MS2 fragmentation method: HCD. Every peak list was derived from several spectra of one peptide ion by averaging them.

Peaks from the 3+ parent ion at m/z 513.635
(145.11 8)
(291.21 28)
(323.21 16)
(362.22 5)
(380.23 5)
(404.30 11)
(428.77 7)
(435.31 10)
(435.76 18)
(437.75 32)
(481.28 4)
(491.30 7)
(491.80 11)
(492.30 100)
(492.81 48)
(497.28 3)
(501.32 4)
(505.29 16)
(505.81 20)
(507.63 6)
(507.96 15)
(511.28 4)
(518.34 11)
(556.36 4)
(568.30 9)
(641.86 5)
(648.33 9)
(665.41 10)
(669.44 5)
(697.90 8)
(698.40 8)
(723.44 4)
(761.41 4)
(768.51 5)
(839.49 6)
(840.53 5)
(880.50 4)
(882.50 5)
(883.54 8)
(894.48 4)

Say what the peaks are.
{"437.75": "b5++", "291.21": "y1", "323.21": "b3++", "507.96": "precursor-NH3+++", "404.30": "y2", "518.34": "y3", "665.41": "y4", "568.30": "b7++", "145.11": "tag ion", "507.63": "precursor-H2O+++", "380.23": "b4++", "511.28": "b6++", "894.48": "y6", "501.32": "y3-NH3"}

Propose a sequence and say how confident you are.
1. [iTRAQ4plex]-LK[iTRAQ4plex]DNDFNIK[iTRAQ4plex] (99%)

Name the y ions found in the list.
y1, y2, y3, y4 and y6.

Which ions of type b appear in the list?
b3, b4, b5, b6 and b7.